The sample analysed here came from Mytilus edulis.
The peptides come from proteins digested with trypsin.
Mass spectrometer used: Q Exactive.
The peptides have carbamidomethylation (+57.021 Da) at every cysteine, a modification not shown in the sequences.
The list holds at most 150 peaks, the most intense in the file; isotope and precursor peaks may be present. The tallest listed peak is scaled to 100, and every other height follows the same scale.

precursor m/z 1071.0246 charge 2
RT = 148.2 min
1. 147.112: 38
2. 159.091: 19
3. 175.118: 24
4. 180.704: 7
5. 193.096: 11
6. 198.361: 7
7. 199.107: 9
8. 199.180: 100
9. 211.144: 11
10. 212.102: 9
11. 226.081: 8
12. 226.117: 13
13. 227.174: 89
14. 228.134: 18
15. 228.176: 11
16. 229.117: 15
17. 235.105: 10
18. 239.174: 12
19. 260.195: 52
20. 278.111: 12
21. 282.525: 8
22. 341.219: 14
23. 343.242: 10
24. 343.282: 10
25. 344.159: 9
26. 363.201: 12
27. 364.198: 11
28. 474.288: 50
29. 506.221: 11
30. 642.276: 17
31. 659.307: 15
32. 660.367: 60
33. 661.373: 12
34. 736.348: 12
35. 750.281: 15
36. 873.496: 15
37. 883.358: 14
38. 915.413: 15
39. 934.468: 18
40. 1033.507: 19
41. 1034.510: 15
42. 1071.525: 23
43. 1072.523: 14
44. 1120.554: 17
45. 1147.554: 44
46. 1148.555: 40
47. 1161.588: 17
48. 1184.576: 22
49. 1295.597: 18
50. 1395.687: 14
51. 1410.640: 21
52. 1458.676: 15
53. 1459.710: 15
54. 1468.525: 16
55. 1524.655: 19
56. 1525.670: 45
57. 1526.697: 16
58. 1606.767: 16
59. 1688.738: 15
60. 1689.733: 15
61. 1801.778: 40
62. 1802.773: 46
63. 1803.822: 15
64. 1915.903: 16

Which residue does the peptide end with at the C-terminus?
Lysine (K).

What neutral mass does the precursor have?
(m/z − 1.00728) × 2 = 2140.035 Da.

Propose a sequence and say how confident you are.
LLLGGYDDFNCNVWDVLK
Chance of being right: 99%

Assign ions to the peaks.
147.11 y1, 159.09 imm W, 199.18 a2, 227.17 b2, 228.13 int(LGG), 228.18 b2 isotope, 260.20 y2, 278.11 int(GGY), 341.22 int(LLGG), 474.29 y4, 660.37 y5, 661.37 y5 isotope, 1033.51 y8, 1034.51 y8 isotope, 1147.55 y9, 1148.56 y9 isotope, 1524.66 y12, 1801.78 y15, 1802.77 y15 isotope

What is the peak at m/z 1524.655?
m/z 1524.655: y12, the last 12 residues (DDFNCNVWDVLK), charge 1+.

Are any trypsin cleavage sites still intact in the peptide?
Zero.